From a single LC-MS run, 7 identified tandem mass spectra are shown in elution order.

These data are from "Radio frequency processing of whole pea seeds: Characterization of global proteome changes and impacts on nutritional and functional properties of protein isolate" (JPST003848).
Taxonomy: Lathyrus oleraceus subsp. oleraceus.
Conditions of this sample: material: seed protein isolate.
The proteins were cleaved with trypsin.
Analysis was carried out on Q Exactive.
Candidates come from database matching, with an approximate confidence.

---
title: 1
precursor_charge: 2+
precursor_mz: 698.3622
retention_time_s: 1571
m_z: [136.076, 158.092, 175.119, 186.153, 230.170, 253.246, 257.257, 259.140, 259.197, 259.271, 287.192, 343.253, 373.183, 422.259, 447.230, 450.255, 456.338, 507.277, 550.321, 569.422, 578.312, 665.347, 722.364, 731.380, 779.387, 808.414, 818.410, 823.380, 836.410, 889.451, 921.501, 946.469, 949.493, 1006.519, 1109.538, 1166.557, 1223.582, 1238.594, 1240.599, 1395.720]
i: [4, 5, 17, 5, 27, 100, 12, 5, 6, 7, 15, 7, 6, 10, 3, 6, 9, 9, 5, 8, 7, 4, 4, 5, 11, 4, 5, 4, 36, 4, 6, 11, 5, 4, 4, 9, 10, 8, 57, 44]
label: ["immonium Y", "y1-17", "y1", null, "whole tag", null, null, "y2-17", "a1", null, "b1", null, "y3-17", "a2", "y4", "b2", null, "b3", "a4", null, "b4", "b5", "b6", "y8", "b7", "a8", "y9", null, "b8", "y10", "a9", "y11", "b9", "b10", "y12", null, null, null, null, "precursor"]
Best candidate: [TMT6plex]-GYGASGGGIGNTR (0.99)
Precursor error: -0.5 ppm; Matched intensity: 54%; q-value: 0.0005; From protein: Dehydrin (KIW84_011009, A0A9D4YMF5)

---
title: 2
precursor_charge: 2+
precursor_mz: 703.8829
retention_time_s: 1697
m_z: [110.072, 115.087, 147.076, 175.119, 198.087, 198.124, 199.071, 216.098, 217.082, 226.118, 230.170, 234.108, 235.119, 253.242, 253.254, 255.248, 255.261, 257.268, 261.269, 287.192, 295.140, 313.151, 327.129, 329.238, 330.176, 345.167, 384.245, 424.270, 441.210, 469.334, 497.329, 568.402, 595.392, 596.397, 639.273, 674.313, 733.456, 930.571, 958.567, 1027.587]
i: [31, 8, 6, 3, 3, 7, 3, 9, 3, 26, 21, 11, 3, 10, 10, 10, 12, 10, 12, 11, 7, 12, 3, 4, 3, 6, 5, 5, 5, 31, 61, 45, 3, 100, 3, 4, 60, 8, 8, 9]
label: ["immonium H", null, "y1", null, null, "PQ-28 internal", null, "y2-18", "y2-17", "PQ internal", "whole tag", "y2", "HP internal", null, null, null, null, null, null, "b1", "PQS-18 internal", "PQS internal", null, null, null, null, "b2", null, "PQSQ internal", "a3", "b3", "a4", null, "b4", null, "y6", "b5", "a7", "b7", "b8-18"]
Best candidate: [TMT6plex]-GPLVHPQSQSQ (0.99)
Precursor error: -0.3 ppm; Matched intensity: 82%; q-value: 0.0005; From protein: Legumin K (LEGK, P05693)

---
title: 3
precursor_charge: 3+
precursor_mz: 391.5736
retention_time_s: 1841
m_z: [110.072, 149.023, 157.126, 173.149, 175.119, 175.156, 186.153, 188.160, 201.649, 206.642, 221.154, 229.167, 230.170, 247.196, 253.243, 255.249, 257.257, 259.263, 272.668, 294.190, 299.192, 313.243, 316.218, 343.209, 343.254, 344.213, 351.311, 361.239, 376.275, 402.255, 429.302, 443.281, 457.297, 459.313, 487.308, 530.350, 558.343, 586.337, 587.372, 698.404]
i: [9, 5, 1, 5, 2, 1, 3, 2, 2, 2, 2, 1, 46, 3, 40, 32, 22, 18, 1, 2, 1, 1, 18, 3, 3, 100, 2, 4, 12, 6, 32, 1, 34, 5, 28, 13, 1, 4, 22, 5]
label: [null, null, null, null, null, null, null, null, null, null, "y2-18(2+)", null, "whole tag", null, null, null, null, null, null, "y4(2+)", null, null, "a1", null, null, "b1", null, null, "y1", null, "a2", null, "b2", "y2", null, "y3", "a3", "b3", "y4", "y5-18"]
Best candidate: [TMT6plex]-NIEGAT[Dehydrated]K[TMT6plex] (0.90)
Precursor error: +2.0 ppm; Matched intensity: 60%; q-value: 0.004

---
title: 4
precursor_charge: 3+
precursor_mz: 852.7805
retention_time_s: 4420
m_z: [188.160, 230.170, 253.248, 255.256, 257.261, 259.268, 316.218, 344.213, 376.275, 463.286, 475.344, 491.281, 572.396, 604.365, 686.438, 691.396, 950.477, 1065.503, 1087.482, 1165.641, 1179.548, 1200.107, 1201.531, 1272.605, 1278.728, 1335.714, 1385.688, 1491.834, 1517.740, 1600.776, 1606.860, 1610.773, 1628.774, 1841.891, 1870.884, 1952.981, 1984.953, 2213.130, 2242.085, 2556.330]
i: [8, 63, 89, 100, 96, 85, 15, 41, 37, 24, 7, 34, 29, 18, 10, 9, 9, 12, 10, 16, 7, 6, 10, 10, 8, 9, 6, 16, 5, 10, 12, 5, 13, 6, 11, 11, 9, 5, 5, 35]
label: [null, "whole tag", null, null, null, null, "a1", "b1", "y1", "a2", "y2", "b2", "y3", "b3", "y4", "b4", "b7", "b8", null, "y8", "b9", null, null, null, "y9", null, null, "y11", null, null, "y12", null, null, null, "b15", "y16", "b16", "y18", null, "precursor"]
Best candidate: [TMT6plex]-NFLSGSDDNVISQIENPVK[TMT6plex] with a sodium ion in place of a proton (+21.982 Da); the site is not settled (0.90)

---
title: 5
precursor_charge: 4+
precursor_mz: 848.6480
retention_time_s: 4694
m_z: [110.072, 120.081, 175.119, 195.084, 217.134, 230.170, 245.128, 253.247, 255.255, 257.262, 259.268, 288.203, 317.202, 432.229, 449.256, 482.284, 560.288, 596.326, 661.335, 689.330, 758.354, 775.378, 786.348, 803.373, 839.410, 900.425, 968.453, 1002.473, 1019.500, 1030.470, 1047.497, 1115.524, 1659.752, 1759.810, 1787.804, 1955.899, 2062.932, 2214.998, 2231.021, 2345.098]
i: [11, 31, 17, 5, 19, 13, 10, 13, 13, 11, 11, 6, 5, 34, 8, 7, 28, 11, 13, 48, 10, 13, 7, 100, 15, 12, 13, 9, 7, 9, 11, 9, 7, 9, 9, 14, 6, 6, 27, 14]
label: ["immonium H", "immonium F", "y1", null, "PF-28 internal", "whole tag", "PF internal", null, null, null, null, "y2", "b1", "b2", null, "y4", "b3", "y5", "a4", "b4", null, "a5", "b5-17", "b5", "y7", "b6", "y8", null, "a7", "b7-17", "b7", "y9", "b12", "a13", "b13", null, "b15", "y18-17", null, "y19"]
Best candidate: [TMT6plex]-SDQENPFIFESNQFQTLFENENGHIR + a sodium ion in place of a proton (+21.982 Da) (site open) (0.90)
From protein: Cupin type-1 domain-containing protein (KIW84_056028, A0A9D4X1R0)

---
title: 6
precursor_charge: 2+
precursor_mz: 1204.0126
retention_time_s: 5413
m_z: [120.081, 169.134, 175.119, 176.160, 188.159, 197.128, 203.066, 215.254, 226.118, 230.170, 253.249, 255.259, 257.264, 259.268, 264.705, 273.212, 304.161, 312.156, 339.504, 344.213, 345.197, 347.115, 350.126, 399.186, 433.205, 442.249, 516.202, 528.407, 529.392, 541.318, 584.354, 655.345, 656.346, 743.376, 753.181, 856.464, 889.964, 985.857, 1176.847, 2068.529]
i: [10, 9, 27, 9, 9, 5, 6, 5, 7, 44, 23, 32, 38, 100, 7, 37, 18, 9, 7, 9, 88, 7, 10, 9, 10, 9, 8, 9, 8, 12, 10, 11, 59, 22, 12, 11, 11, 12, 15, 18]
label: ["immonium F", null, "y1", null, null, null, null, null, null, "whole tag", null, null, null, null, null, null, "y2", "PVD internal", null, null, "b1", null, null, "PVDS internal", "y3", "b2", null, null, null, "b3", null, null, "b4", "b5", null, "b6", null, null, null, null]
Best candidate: [+229.1629]-DPVDSIIFGC[+45.9877]SSC[+45.9877]AEEEER (0.90)
From protein: Cupin type-1 domain-containing protein (KIW84_024656, A0A9D5BCZ9)

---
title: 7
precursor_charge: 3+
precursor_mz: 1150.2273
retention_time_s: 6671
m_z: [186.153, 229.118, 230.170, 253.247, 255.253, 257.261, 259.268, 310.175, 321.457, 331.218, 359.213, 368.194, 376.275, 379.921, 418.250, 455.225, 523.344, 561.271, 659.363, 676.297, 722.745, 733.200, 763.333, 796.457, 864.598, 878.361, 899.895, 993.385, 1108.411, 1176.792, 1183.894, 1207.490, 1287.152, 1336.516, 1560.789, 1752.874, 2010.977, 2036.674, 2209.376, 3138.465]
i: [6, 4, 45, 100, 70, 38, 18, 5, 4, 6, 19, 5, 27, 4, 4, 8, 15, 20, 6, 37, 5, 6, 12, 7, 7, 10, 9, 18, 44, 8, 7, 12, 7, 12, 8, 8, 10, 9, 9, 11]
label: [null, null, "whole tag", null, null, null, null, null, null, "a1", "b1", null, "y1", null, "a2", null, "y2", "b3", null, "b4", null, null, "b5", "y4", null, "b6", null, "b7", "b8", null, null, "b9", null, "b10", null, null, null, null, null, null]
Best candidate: [TMT6plex]-ESDDSDDDVEVILGGIASM[Oxidation]NDDISWFK[TMT6plex] at M+2 (0.85); or [TMT6plex]-ESDDSDDDVEVILGGIASM[Oxidation]N[Deamidated]DDISWFK[TMT6plex] at M+1 (0.05)
Matched intensity: 44%; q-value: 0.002; From protein: aminopyrimidine aminohydrolase (KIW84_040875, A0A9D4X6Q6)